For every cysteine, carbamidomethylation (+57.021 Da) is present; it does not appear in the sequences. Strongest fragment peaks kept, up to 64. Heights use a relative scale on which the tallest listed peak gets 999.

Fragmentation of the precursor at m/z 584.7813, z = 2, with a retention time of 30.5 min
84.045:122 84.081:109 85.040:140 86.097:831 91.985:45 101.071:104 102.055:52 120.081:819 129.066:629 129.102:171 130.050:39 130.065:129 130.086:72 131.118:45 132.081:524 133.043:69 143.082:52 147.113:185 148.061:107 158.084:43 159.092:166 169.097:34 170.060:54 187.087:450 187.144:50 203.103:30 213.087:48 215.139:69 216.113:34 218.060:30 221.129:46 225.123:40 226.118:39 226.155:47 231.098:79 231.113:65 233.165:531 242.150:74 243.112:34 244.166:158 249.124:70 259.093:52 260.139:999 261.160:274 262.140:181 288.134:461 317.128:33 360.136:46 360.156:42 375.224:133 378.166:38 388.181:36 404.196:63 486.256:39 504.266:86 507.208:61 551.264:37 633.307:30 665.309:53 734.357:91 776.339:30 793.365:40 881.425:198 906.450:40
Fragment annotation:
147.113  y1 +K
262.140  y2 +D
375.224  y3 +L
504.266  y4 +Q(deam)
633.307  y5 +E
734.357  y6 +T
881.425  y7 +F
288.134  b2 +TW
129.102  y1-H2O
130.086  y1-NH3
486.256  y4-H2O
260.139  a2
203.103  internal TE-CO
213.087  internal TE-H2O
221.129  internal FT-CO
231.098  internal TE
231.113  internal FT-H2O
249.124  internal FT
259.093  internal EQ(deam)
360.156  internal FTE-H2O
378.166  internal FTE
507.208  internal FTEQ(deam)
84.045  imm. E-H2O
84.081  imm. K-NH3
86.097  imm. L/I
102.055  imm. E
120.081  imm. F
159.092  imm. W
First choice: TWFTEQ(deam)LDK [firm, 99%]
PTMs: deamidation on Q6
Monoisotopic mass: 1167.5448 Da
Error: +2.8 ppm
Share of listed intensity explained: 56%
Cleavages seen: 7 of 8
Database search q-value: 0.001
Stretches of unproven order: T1-W2

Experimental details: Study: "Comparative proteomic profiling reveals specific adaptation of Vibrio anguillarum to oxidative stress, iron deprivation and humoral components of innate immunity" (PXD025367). Experimental condition: organism: Vibrio anguillarum. Protease: trypsin. Mass spectrometer Q Exactive, fragmentation HCD.